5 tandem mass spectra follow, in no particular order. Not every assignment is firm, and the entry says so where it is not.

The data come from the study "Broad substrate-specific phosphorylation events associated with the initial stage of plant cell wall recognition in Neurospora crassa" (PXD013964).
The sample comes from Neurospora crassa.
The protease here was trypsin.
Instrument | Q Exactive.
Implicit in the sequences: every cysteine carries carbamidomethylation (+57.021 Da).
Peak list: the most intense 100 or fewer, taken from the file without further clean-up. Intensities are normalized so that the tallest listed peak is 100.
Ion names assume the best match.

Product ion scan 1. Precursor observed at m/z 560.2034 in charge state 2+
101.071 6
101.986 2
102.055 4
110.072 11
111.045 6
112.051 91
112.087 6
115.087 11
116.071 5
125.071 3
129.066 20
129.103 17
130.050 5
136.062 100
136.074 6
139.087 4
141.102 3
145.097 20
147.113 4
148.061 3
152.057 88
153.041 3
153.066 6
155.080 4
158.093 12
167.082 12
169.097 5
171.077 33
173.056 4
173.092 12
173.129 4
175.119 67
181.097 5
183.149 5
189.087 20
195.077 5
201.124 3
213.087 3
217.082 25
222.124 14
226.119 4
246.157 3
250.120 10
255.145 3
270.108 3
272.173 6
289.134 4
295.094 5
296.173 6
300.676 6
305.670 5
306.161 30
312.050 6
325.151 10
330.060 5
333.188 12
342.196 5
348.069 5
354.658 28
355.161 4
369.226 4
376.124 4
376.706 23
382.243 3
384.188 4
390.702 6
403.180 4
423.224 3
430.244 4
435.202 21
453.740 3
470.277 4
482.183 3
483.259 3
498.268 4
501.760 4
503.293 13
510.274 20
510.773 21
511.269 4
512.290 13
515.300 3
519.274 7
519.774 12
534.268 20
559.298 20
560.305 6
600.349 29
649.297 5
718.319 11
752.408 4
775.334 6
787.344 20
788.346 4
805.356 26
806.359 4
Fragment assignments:
175.119	y1
306.161	y2
435.202	y3
534.268	y4
649.297	y5
325.151	y5 2+
217.082	b2
158.093	y1-NH3
289.134	y2-NH3
718.319	y6-H3PO4
805.356	y7-H3PO4
403.180	y7-H3PO4 2+
189.087	a2
102.055	immonium E
112.087	immonium R-NH3
806.359	y7-H3PO4 iso1
Top hit: TDSS(ph)DVEMR
Match confidence: 70%
Runners-up: TDS(ph)SDVEMR - 30%
Protein match: ubiquitinyl hydrolase 1 (NCU00480, Q7RWU7)

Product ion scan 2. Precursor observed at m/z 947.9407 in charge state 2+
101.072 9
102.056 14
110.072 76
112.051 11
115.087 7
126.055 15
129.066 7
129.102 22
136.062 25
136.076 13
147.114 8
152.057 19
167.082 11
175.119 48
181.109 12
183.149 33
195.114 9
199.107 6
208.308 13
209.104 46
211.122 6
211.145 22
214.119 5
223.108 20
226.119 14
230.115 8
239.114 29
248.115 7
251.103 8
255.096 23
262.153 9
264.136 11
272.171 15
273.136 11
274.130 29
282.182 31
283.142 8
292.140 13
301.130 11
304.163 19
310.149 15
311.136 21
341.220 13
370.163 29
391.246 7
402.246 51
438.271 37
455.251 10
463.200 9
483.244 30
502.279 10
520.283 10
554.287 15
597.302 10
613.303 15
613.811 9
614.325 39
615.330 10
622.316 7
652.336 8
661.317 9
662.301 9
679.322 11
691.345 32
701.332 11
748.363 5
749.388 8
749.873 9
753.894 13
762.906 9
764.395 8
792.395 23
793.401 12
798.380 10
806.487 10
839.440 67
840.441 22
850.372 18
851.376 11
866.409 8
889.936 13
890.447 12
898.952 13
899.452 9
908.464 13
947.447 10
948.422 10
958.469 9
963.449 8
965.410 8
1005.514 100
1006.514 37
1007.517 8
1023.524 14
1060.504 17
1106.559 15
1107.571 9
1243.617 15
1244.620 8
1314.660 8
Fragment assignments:
175.119	y1
402.246	y3
614.325	y5
839.440	y7
370.163	b3
483.244	b4
554.287	b5
691.345	b6
792.395	b7
597.302	y5-NH3
908.464	y8-H3PO4
1005.514	y9-H3PO4
1106.559	y10-H3PO4
1243.617	y11-H3PO4
622.316	y11-H3PO4 2+
662.301	y11-H2O 2+
1314.660	y12-H3PO4
762.906	y14-H3PO4 2+
255.096	b2-H2O
958.469	b9-H3PO4
455.251	a4
764.395	a7
898.952	prec-H3PO4 2+
181.109	internal AH-CO
183.149	internal PI-CO
199.107	internal TP
209.104	internal AH
211.145	internal PI
226.119	internal PQ
239.114	internal HT
282.182	internal PIA
292.140	internal AHT-H2O
310.149	internal AHT
101.072	immonium Q
102.056	immonium E
110.072	immonium H
615.330	y5 iso1
793.401	b7 iso1
840.441	y7 iso1
899.452	prec-H3PO4 2+ iso1
1006.514	y9-H3PO4 iso1
1007.517	y9-H3PO4 iso2
1107.571	y10-H3PO4 iso1
1244.620	y11-H3PO4 iso1
Top hit: (ac)-TEPIAHTPS(ph)PQPDLNR
Match confidence: 90%
Runners-up: (ac)-TEPIAHT(ph)PSPQPDLNR - 10%
Explained intensity: 60% | Protein match: RGS domain-containing protein (NCU08343, Q7SGS0)

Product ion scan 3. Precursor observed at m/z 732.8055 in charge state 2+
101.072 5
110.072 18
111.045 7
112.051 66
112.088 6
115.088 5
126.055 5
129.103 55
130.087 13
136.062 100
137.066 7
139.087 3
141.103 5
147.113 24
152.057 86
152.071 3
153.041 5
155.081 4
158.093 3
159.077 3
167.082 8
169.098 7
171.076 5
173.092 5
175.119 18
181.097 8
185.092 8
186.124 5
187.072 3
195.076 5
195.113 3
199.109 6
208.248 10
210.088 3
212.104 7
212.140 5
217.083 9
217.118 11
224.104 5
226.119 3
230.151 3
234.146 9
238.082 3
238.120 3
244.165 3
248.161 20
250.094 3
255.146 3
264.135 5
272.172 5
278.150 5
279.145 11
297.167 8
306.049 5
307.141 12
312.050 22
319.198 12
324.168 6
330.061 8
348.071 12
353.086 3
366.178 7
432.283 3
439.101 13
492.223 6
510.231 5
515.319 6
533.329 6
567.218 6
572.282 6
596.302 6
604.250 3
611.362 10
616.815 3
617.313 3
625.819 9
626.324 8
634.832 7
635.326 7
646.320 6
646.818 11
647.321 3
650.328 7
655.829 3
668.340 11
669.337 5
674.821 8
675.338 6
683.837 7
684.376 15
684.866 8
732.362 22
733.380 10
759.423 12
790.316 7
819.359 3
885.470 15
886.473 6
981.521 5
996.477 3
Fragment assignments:
147.113	y1
248.161	y2
319.198	y3
432.283	y4
533.329	y5
759.423	y7
492.223	y9 2+
129.103	y1-H2O
130.087	y1-NH3
230.151	y2-H2O
515.319	y5-H2O
885.470	y9-H3PO4
886.473	y9-H3PO4 iso1
Top hit: (ac)-S(ph)SGKGS(ph)PETLATK
Match confidence: 65%
Runners-up: (ac)-SS(ph)GKGS(ph)PETLATK - 25%
Protein match: Uncharacterized protein (NCU07191, Q7RZ13)

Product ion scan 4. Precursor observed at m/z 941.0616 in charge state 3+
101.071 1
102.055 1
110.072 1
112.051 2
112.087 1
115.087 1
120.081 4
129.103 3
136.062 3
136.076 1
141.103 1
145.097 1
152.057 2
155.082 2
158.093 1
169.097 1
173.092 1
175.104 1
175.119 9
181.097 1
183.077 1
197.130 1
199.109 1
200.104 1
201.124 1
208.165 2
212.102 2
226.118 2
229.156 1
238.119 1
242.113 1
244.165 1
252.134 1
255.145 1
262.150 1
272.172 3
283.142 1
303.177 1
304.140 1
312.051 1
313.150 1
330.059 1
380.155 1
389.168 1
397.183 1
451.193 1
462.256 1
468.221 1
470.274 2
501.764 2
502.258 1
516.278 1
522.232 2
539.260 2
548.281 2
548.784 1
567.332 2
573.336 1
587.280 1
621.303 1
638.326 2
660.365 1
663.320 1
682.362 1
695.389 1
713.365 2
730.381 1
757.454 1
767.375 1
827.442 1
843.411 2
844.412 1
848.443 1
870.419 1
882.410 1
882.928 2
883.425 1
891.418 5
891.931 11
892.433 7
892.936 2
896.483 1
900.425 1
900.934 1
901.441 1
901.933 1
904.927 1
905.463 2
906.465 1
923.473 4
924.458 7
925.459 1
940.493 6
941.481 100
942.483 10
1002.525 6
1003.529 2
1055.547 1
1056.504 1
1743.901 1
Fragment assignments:
175.119	y1
262.150	y2
573.336	y5
660.365	y6
848.443	y8
905.463	y9
1002.525	y10
501.764	y10 2+
200.104	b2
158.093	y1-NH3
183.077	b2-NH3
397.183	b4-H2O
242.113	internal PGS
101.071	immonium Q
112.087	immonium R-NH3
120.081	immonium F
906.465	y9 iso1
1003.529	y10 iso1
Top hit: AQNTGTS(ph)TGSFGSGSFAT(ph)PGSTSPTLSR
Match confidence: 10%
Runners-up: AQNTGT(ph)STGSFGSGSFAT(ph)PGSTSPTLSR - 10%; AQNT(ph)GTSTGSFGSGSFAT(ph)PGSTSPTLSR - 10%; AQNTGTS(ph)TGSFGSGS(ph)FATPGSTSPTLSR - 5%

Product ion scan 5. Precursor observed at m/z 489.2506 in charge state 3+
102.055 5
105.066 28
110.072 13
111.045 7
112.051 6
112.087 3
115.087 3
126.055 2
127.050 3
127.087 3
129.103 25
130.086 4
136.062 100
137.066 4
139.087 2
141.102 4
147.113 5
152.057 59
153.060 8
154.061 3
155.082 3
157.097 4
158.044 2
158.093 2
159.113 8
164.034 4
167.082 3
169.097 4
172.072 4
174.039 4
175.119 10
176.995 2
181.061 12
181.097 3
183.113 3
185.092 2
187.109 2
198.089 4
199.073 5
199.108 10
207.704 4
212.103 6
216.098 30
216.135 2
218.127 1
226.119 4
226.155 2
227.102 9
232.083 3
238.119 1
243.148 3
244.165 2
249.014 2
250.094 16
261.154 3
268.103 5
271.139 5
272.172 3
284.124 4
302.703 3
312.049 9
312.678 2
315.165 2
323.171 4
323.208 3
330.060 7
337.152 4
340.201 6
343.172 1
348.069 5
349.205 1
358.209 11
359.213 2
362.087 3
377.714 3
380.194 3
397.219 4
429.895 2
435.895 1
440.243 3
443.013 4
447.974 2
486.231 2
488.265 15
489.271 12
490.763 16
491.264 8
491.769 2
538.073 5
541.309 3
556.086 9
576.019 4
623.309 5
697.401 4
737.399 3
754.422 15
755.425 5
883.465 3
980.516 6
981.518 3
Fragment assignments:
147.113	y1
261.154	y2
358.209	y3
697.401	y6
349.205	y6 2+
754.422	y7
377.714	y7 2+
883.465	y8
980.516	y9
216.098	b2
315.165	b3
486.231	b5
129.103	y1-H2O
130.086	y1-NH3
340.201	y3-H2O
737.399	y7-NH3
198.089	b2-H2O
199.073	b2-NH3
102.055	immonium E
359.213	y3 iso1
755.425	y7 iso1
981.518	y9 iso1
Top hit: SQVGNPEGPNKPNK
Match confidence: 99%
Runners-up: nothing close
Explained intensity: 22% | Protein match: Fructose-bisphosphate aldolase (fba, P53444)